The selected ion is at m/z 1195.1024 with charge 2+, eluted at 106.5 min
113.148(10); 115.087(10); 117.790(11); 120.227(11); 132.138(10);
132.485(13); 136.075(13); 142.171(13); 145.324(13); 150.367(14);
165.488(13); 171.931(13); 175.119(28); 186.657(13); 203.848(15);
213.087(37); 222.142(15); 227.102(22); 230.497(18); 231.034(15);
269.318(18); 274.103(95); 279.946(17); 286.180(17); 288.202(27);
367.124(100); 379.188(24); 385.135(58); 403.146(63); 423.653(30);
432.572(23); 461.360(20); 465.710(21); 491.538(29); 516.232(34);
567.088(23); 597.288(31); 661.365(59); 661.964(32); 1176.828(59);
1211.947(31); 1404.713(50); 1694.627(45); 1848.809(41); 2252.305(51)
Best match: (+42.01)-STGDLLDIQPEELQFPFELR
Estimated confidence: 90%
Modified residues: acetylation on the N-terminus; Elemental formula: C108H165N25O36; Precursor error: +2.2 ppm; Matched intensity: 37%; Bonds covered: 6 of 19; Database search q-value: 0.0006; Organism: Pisum sativum; Neutral mass: 2388.190 Da
Marked peaks:
175.119 y1
213.087 b2-H2O
274.103 int(TGD)
288.202 y2
385.135 b4-H2O
403.146 b4
516.232 b5
597.288 int(PEELQ)
661.365 y5
1404.713 y11

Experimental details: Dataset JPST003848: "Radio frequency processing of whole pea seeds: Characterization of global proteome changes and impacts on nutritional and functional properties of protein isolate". The sample was obtained from Lathyrus oleraceus subsp. oleraceus. Sample details: material: seed protein isolate. The peptides result from digestion with trypsin. The measurements were made on Q Exactive.